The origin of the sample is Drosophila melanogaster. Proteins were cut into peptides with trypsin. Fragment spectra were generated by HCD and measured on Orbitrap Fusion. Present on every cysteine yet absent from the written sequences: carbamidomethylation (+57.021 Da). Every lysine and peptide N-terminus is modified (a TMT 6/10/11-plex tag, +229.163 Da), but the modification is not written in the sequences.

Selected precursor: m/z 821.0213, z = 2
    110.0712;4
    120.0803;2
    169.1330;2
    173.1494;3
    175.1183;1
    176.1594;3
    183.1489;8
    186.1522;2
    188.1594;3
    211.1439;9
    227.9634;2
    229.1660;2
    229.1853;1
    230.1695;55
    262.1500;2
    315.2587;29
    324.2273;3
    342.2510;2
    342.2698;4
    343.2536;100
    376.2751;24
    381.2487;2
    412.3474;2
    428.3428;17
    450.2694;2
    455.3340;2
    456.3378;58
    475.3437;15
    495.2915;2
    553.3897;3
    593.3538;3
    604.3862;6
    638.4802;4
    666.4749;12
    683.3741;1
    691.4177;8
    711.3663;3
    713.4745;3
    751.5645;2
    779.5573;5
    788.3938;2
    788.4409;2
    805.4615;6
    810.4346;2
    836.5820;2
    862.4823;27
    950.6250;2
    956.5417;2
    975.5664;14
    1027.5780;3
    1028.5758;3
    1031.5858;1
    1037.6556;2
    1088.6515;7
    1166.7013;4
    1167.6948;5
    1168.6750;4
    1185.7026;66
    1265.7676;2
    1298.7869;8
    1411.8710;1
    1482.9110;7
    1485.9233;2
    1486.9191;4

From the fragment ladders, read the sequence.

In neutral form, the 2+ precursor at m/z 821.0213 has a mass of 1640.028 Da.

From the C-terminus, the y series, with water plus one proton (19.018) as its origin:
y1 376.2751: +357.2573 = K(+229.16)
y2 475.3437: +99.0686 = V
y3 604.3862: +129.0425 = E
y4 691.4177: +87.0315 = S
y5 805.4615: +114.0438 = N
y6 862.4823: +57.0208 = G
y7 975.5664: +113.0841 = L/I
y8 1088.6515: +113.0851 = L/I
y9 1185.7026: +97.0511 = P
y10 1298.7869: +113.0843 = L/I
From the last y ion to the intact peptide (MH+): 342.25 = L/I with the terminal +229.16

Take a proton (1.007) as the start and read the b series from the N-terminus:
b1 343.2536: +342.2463 = L/I with the terminal +229.16
b2 456.3378: +113.0842 = L/I
b3 553.3897: +97.0519 = P
b4 666.4749: +113.0852 = L/I
b5 779.5573: +113.0824 = L/I
b6 836.5820: +57.0247 = G
b7 950.6250: +114.0430 = N
b8 1037.6556: +87.0306 = S
b9 1166.7013: +129.0457 = E
b10 1265.7676: +99.0663 = V
Step from the final b ion to the whole peptide (MH+ - H2O): 357.26 = K(+229.16)

The spectrum matches LIPLLGNSEVK, whose calculated mass is 1640.028 Da. Caveat: nothing in these steps tells L from I.

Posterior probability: 0.99
Peak annotations: 183.1489 (int IP-CO) | 211.1439 (int IP) | 230.1695 (intact tag) | 315.2587 (a1) | 324.2273 (int IPL) | 343.2536 (b1) | 376.2751 (y1) | 381.2487 (int PLLG) | 428.3428 (a2) | 456.3378 (b2) | 475.3437 (y2) | 495.2915 (int PLLGN) | 553.3897 (b3) | 593.3538 (y9²⁺) | 604.3862 (y3) | 638.4802 (a4) | 666.4749 (b4) | 691.4177 (y4) | 751.5645 (a5) | 779.5573 (b5) | 788.4409 (y5-NH3) | 805.4615 (y5) | 836.5820 (b6) | 862.4823 (y6) | 950.6250 (b7) | 975.5664 (y7) | 1037.6556 (b8) | 1088.6515 (y8) | 1166.7013 (b9) | 1167.6948 (y9-H2O) | 1168.6750 (y9-NH3) | 1185.7026 (y9) | 1265.7676 (b10) | 1298.7869 (y10)